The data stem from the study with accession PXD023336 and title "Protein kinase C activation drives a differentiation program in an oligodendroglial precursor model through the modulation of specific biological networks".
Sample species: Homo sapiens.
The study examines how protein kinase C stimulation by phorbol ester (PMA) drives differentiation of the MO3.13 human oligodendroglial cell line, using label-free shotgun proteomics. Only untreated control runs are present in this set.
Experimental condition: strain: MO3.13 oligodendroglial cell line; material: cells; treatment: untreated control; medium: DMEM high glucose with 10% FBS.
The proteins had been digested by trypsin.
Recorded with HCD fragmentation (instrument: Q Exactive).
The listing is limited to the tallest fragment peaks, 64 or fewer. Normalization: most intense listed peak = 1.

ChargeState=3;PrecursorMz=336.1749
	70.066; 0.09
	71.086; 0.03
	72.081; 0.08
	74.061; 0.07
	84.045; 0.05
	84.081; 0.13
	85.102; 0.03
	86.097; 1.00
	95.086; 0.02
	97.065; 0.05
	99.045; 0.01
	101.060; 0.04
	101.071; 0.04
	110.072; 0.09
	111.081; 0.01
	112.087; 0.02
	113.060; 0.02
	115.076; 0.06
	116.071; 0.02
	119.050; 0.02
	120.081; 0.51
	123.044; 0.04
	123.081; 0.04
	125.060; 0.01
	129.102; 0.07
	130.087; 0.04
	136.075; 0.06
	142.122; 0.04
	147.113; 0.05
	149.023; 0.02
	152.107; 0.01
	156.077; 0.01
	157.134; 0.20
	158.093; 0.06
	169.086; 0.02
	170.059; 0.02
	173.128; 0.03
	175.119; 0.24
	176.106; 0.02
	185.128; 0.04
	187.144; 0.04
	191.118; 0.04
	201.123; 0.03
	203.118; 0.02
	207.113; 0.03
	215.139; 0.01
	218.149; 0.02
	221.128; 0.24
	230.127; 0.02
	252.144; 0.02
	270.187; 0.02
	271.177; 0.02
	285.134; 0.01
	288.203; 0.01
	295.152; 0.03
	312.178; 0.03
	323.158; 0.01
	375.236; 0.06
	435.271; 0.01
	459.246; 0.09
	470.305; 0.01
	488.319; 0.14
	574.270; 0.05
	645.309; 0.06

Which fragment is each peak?
L/I immonium = 86.10, F immonium = 120.08, y1 = 175.12, y3 = 459.25, H immonium = 110.07, T immonium = 74.06, y5 = 645.31, y1-NH3 = 158.09, y4 = 574.27, a2 = 187.14, y2 = 312.18, y2-NH3 = 295.15, R-NH3 immonium = 112.09, y3++ = 230.13, b2 = 215.14, int. FH = 285.13, y5++ = 323.16

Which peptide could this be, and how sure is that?
ITFADFHR
P(correct): 99%
Not ruled out: nothing close